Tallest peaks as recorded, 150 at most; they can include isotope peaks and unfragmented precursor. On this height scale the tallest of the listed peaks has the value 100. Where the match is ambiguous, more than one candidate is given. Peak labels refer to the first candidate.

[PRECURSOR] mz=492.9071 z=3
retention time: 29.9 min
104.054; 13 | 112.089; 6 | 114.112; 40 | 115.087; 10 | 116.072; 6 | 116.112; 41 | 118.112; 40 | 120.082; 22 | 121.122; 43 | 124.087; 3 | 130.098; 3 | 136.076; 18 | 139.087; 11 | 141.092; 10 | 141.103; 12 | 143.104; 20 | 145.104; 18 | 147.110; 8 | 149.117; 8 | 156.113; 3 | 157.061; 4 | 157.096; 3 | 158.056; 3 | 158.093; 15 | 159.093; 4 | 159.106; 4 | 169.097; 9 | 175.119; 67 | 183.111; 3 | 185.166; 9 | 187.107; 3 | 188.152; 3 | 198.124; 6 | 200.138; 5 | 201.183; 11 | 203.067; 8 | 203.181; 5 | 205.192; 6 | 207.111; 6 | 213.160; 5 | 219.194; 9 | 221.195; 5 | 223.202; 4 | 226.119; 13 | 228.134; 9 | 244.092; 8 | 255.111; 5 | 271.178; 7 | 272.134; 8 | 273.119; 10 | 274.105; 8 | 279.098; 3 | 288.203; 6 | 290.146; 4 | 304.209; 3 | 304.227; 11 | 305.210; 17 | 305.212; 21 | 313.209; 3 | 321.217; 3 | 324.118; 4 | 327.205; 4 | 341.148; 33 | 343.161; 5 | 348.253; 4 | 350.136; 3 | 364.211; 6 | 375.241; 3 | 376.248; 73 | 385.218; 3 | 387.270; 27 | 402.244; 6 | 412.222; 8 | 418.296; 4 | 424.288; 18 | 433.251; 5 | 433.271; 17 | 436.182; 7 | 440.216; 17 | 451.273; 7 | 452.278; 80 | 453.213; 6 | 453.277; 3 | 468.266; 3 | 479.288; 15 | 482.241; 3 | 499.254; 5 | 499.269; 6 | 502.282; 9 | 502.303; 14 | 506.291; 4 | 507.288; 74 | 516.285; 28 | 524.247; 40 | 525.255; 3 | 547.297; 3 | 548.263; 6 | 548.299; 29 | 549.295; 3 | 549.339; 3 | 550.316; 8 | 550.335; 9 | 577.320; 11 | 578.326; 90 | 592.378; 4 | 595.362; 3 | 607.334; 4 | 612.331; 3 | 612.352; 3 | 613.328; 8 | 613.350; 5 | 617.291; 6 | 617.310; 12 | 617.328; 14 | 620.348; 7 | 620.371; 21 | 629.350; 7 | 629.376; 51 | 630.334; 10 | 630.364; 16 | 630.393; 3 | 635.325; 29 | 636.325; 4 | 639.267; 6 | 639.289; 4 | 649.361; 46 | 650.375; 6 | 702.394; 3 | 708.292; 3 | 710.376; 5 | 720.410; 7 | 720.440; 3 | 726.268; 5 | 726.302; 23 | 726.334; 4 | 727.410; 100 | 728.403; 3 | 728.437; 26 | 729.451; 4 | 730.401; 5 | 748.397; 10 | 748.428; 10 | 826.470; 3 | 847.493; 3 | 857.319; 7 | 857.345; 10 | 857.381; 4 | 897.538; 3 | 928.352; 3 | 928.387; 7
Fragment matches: 104.054 imm M | 114.112 reporter | 116.112 reporter | 118.112 reporter | 121.122 reporter | 136.076 imm Y | 158.093 y1-17 | 175.119 y1 | 272.134 y2-18 | 273.119 y2-17 | 274.105 SDA internal | 290.146 y2 | 305.212 cleaved tag | 350.136 DAY internal | 424.288 a1 | 436.182 y3-17 | 452.278 b1 | 453.213 y3 | 524.247 y4 | 525.255 y4 isotope | 549.339 b2 | 592.378 a3 | 620.371 b3 | 639.267 y5 | 708.292 y6-18 | 726.302 y6 | 857.345 y7 | 928.387 y8
Ranking:
1. (itraq8)-FPAMSDAYDR: 99%
Chemical formula: C58[13C]7H97N16[15N]O20S
Calculated mass: 1475.7022 Da
Precursor error: -1.8 ppm
Share of listed intensity explained: 30%
Bonds covered: 9 of 9
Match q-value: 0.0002
Source protein: Purine nucleoside phosphorylase (PNP, A0ABI7XWD4)
Taxon: Felis catus
Residues the ladder does not order: none

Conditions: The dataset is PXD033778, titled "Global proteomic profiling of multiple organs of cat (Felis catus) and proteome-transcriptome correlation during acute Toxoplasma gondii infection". The sample material stems from Felis catus. The digestion used trypsin. The experiment used TripleTOF 5600 as its mass spectrometer.